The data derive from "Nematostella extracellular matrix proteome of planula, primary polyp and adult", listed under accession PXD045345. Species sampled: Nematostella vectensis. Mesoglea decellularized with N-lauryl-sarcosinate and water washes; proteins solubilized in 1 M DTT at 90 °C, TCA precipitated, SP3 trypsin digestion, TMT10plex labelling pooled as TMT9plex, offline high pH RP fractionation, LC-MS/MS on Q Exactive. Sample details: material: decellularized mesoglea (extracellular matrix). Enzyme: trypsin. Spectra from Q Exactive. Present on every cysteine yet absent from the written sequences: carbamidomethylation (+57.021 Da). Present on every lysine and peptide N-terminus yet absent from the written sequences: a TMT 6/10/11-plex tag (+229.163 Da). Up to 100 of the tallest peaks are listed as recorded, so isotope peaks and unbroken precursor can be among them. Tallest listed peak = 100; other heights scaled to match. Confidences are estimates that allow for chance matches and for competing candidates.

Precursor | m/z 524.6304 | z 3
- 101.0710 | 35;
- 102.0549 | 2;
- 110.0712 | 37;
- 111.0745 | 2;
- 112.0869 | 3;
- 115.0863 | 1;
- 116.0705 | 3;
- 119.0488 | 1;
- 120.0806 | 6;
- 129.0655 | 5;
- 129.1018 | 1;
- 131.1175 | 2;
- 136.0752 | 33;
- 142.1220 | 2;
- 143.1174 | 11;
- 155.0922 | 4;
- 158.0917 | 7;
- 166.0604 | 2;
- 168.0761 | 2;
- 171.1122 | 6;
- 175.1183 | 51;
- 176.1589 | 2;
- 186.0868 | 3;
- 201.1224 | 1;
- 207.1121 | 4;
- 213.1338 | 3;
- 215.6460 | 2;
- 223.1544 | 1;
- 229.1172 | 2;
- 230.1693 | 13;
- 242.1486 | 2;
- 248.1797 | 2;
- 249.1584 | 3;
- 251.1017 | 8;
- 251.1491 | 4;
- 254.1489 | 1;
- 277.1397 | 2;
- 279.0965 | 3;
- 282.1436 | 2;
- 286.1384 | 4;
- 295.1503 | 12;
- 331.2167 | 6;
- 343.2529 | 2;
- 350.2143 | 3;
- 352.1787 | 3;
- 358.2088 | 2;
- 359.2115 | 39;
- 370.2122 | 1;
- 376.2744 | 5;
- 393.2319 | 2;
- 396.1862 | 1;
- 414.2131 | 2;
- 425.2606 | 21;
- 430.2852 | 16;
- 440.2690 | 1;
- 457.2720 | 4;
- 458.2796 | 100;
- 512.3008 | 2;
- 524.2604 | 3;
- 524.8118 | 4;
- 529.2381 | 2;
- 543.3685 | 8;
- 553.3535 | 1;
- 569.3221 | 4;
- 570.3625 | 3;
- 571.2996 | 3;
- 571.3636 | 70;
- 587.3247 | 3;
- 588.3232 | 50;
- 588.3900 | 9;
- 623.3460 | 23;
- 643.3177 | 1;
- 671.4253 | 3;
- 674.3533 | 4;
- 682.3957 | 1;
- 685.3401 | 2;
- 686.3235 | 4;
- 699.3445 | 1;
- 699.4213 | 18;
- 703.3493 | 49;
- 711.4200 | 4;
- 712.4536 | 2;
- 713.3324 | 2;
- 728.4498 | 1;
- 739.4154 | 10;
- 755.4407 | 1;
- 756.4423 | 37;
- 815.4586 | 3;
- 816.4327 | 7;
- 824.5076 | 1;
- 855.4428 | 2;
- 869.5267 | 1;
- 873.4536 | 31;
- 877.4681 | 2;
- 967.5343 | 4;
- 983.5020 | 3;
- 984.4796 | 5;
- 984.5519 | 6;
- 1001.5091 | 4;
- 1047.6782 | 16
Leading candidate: EVLQGLDYLHR [very strong]
Elemental formula: C68[13C]4H115N18[15N]O20
Calculated mass: 1570.8670 Da
Mass error: +1.5 ppm
Backbone bonds with an ion: 9 of 10
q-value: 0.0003
Taxon: Nematostella vectensis
Order not fixed by the main ion series: L9-H10
Annotated peaks: 101.0710 is Imm-Q | 102.0549 is Imm-E | 110.0712 is Imm-H | 111.0745 is Imm-H iso1 | 112.0869 is Imm-R-NH3 | 136.0752 is Imm-Y | 143.1174 is GL-CO internal | 158.0917 is y1-NH3 | 171.1122 is GL internal | 175.1183 is y1 | 186.0868 is QG internal | 201.1224 is LD-CO internal | 213.1338 is y3^2+ | 223.1544 is LH-CO internal | 229.1172 is LD internal | 230.1693 is cleaved tag | 242.1486 is LQ internal | 251.1017 is DY-CO internal | 251.1491 is LH internal | 279.0965 is DY internal | 286.1384 is GLD internal | 295.1503 is y2-NH3 | 331.2167 is a1 | 352.1787 is y5^2+ | 359.2115 is b1 | 414.2131 is YLH internal | 425.2606 is y3 | 430.2852 is a2 | 440.2690 is b2-H2O | 458.2796 is b2 | 529.2381 is DYLH internal | 543.3685 is a3 | 553.3535 is b3-H2O | 571.2996 is y4-NH3 | 571.3636 is b3 | 588.3232 is y4 | 671.4253 is a4 | 682.3957 is b4-NH3 | 685.3401 is y5-H2O | 686.3235 is y5-NH3 | 699.4213 is b4 | 703.3493 is y5 | 728.4498 is a5 | 739.4154 is b5-NH3 | 756.4423 is b5 | 816.4327 is y6 | 855.4428 is y7-H2O | 869.5267 is b6 | 873.4536 is y7 | 967.5343 is b7-NH3 | 983.5020 is y8-H2O | 984.4796 is y8-NH3 | 984.5519 is b7 | 1001.5091 is y8